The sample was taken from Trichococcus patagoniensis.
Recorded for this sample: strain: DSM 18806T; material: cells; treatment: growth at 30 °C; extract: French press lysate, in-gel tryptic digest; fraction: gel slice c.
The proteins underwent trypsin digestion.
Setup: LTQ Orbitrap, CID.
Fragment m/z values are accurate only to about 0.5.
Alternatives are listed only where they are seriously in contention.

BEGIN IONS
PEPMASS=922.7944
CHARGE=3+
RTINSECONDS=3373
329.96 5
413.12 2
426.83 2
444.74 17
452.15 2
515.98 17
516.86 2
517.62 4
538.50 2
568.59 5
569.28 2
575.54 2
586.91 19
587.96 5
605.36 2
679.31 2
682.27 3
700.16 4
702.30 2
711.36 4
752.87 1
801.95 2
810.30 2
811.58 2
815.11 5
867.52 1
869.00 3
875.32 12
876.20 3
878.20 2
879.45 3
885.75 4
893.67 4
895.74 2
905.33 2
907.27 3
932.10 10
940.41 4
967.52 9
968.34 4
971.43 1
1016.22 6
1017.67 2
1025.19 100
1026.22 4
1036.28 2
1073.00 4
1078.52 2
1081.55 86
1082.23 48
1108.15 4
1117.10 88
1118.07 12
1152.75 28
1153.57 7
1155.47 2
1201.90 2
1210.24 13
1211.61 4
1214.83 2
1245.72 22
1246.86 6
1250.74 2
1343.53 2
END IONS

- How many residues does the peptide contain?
  26 residues long.

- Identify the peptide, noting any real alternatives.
  EM(+15.99)ADAALDALEEAGLTITDFNKGNIK
ID confidence: 99%

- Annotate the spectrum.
  * 1025.19 = y19^2+
* 1117.10 = y21^2+
* 1081.55 = y20^2+
* 1152.75 = y22^2+
* 515.98 = b5-H2O
* 1210.24 = y23^2+
* 875.32 = y16^2+
* 932.10 = y17^2+
* 967.52 = y18^2+
* 1016.22 = y19-H2O^2+
* 1108.15 = y21-H2O^2+
* 575.54 = y10^2+
* 801.95 = y15-H2O^2+
* 516.86 = b5-H2O M+1

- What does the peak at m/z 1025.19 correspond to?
  m/z 1025.19 is due to y19^2+, that is, the last 19 residues (DALEEAGLTITDFNKGNIK), charge 2+.

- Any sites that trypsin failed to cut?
  The enzyme failed to cut after K22, giving a count of 1.

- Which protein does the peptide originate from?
  NH(3)-dependent NAD(+) synthetase (nadE, A0A2T5IMI2), residues 114 to 139.